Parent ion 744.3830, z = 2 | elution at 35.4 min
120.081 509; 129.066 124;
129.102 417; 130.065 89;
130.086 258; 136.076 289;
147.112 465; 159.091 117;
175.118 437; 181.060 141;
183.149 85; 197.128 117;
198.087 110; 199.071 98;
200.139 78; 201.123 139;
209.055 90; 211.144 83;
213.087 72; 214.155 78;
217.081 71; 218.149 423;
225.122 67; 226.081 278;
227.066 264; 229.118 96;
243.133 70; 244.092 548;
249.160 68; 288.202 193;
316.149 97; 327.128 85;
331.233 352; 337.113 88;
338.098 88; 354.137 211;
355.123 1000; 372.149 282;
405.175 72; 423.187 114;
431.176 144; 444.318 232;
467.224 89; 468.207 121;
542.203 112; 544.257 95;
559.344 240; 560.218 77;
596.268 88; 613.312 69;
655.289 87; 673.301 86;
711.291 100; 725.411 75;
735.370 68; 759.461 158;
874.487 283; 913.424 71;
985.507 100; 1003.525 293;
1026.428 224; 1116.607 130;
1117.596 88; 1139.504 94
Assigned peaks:
147.112: y1
218.149: y2
331.233: y3
444.318: y4
559.344: y5
759.461: y7
874.487: y8
1003.525: y9
1116.607: y10
244.092: b2
372.149: b3
129.102: y1-H2O
130.086: y1-NH3
200.139: y2-H2O
201.123: y2-NH3
226.081: b2-H2O
227.066: b2-NH3
354.137: b3-H2O
355.123: b3-NH3
467.224: b4-H2O
468.207: b4-NH3
596.268: b5-H2O
711.291: b6-H2O
1026.428: b9-H2O
735.370: parent-H2O++
199.071: int. DT-H2O
217.081: int. DT
225.122: int. LE-H2O
229.118: int. DI
243.133: int. LE
316.149: int. DTV
431.176: int. DTVD
Leading candidate: QDQLEDTVDILAK [secure]
Calculated monoisotopic mass: 1486.7515 Da | Precursor mass error: -0.0 ppm | Bond coverage: 10 of 12 | Order not shown by the fragments: Q1-D2, T7-V8

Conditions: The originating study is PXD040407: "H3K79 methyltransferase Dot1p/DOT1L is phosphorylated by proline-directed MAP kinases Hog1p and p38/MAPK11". Species of origin: Saccharomyces cerevisiae. The sample: material: purified Dot1p protein (gel band). The digest was prepared with trypsin. Instrument = Q Exactive HF.